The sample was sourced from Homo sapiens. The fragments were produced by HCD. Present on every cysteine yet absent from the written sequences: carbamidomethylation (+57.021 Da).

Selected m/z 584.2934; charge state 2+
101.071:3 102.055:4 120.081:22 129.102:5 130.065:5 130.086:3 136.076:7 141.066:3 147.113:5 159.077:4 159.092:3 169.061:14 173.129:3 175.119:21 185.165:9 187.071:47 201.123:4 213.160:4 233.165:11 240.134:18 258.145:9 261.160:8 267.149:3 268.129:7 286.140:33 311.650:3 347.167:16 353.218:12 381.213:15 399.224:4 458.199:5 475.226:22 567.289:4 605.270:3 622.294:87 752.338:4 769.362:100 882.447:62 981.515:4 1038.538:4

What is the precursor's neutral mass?
A neutral mass of 1166.572 Da follows from (m/z − 1.00728) × 2.

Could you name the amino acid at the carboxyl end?
Arginine [R].

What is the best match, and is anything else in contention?
EGVLFFQGDR - 0.99

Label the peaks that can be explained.
101.071	imm Q
102.055	a1
120.081	imm F
159.077	a2
169.061	b2-H2O
175.119	y1
185.165	internal VL-CO
187.071	b2
213.160	internal VL
233.165	internal LF-CO
258.145	a3
261.160	internal LF
268.129	b3-H2O
286.140	b3
311.650	y5²⁺
347.167	y3
381.213	b4-H2O
399.224	b4
458.199	y4-NH3
475.226	y4
605.270	y5-NH3
622.294	y5
752.338	y6-NH3
769.362	y6
882.447	y7
981.515	y8
1038.538	y9